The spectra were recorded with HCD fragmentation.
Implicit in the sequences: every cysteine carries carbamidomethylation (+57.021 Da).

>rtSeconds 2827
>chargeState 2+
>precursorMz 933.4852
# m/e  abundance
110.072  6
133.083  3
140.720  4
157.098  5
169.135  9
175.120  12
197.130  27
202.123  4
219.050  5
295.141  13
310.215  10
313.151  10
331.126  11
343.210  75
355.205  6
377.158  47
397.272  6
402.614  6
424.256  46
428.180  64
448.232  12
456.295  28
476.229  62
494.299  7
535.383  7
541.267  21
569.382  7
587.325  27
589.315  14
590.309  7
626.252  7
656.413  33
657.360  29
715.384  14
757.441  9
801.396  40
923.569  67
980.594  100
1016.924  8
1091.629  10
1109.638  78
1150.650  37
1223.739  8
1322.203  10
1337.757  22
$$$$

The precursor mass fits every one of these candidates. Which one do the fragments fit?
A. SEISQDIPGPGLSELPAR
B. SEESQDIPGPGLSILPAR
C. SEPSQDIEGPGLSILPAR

SEPSQDIEGPGLSILPAR, choice C.

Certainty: confident
Assigned peaks: 175.120 = y1; 295.141 = internal PSQ-H2O; 313.151 = internal PSQ; 331.126 = internal SQD; 343.210 = y3; 428.180 = internal PSQD; 456.295 = y4; 541.267 = internal PSQDI; 569.382 = y5; 656.413 = y6; 923.569 = y9; 980.594 = y10; 1091.629 = y11-H2O; 1109.638 = y11; 1337.757 = y13